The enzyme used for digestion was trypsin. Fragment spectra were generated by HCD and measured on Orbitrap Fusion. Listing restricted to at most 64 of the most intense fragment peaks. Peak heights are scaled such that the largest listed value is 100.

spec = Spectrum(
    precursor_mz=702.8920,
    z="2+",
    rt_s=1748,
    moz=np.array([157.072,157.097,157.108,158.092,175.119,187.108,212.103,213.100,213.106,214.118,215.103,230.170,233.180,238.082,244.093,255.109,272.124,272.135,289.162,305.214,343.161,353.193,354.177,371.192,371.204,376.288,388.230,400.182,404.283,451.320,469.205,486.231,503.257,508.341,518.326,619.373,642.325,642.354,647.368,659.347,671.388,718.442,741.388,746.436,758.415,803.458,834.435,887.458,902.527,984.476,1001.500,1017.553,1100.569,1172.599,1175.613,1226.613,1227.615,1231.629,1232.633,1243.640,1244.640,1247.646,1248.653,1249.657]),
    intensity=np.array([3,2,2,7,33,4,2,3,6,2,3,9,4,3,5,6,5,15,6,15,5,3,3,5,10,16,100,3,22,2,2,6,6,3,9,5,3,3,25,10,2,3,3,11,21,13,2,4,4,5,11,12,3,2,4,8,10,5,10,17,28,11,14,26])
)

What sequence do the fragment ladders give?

The precursor sits at m/z 702.8920 with charge 2+, so the neutral mass is 1403.769 Da.

y series, C-terminal residue first, counted from water plus a proton (19.018):
y1 175.119: +156.101 = R
y2 289.162: +114.043 = N
y3 388.230: +99.068 = V
y4 503.257: +115.027 = D
y? 659.347: +156.090 = maybe R, or G + V; order not shown
y? 758.415: +99.068 = V
y? 887.458: +129.043 = E
y? 1001.500: +114.042 = N
Delta (MH+ - last y): 403.28 = V with the terminal +304.21

Reading the b ions from the N-terminus, with a proton (1.007) as the start:
b1 404.283: +403.276 = V with the terminal +304.21
b2 518.326: +114.043 = N
b3 647.368: +129.042 = E
b4 746.436: +99.068 = V
b5 803.458: +57.022 = G
b6 902.527: +99.069 = V
b7 1017.553: +115.026 = D
Whole peptide (MH+, less water) minus the last b ion: 369.21 = residues left unassigned

The peptide assignment is (tmtpro)-VNEVGVDVNR, for which the calculated mass is 1403.769 Da.

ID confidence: almost certain, 99%
Identified fragments:
* 157.097 = VG internal
* 157.108 = y1-H2O
* 158.092 = y1-NH3
* 175.119 = y1
* 187.108 = VD-CO internal
* 214.118 = VN internal
* 215.103 = VD internal
* 244.093 = NE internal
* 272.124 = GVD internal
* 272.135 = y2-NH3
* 289.162 = y2
* 305.214 = tag ion
* 343.161 = NEV internal
* 371.192 = VGVD internal
* 371.204 = y3-NH3
* 376.288 = a1
* 388.230 = y3
* 400.182 = NEVG internal
* 404.283 = b1
* 486.231 = y4-NH3
* 503.257 = y4
* 518.326 = b2
* 619.373 = a3
* 642.325 = y6-NH3
* 647.368 = b3
* 659.347 = y6
* 718.442 = a4
* 741.388 = y7-NH3
* 746.436 = b4
* 758.415 = y7
* 803.458 = b5
* 887.458 = y8
* 902.527 = b6
* 984.476 = y9-NH3
* 1001.500 = y9
* 1017.553 = b7